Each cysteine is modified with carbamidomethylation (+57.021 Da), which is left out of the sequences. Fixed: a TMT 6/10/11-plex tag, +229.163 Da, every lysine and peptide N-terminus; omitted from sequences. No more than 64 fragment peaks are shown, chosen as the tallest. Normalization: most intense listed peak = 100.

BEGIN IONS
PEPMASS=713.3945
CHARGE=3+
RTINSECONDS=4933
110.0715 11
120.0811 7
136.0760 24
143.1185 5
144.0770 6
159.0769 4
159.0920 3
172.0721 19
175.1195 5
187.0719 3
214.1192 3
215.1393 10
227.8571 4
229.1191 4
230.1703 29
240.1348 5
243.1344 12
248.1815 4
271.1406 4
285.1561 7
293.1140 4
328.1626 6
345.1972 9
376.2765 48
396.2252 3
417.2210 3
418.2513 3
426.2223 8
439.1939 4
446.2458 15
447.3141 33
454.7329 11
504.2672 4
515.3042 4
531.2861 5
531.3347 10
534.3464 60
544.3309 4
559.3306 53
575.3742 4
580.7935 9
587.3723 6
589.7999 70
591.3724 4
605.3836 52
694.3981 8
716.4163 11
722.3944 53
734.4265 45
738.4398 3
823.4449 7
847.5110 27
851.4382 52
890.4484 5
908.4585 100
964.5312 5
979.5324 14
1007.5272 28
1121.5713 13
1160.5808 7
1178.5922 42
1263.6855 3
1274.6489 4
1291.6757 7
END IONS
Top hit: DTLYEGVNGLLEASAK
Confidence: 0.99
Formula: C89[13C]8H158N20[15N]2O31 | Share of listed intensity explained: 82% | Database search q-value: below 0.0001 | Species: Drosophila melanogaster | Measured neutral mass: 2137.162 Da
Peaks accounted for: immonium Y 136.0760 | int NG-CO 144.0770 | int AS 159.0769 | int NG 172.0721 | int EG 187.0719 | int VN 214.1192 | int TL 215.1393 | whole tag 230.1703 | int LE 243.1344 | int GVN 271.1406 | int NGL 285.1561 | int YE 293.1140 | int GVNG 328.1626 | b1+ 345.1972 | y1+ 376.2765 | a2+ 418.2513 | b2+ 446.2458 | y2+ 447.3141 | a3+ 531.3347 | y3+ 534.3464 | b3+ 559.3306 | y4-H2O+ 587.3723 | y4+ 605.3836 | a4+ 694.3981 | y5-H2O+ 716.4163 | b4+ 722.3944 | y5+ 734.4265 | a5+ 823.4449 | y6+ 847.5110 | b5+ 851.4382 | b6-H2O+ 890.4484 | b6+ 908.4585 | a7+ 979.5324 | b7+ 1007.5272 | b8+ 1121.5713 | b9-H2O+ 1160.5808 | b9+ 1178.5922 | a10+ 1263.6855 | b10-NH3+ 1274.6489 | b10+ 1291.6757

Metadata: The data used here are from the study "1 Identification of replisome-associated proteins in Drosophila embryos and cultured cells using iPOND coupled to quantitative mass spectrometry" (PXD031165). Organism(s): Drosophila melanogaster. Cleavage enzyme: trypsin. Spectra were acquired by HCD fragmentation.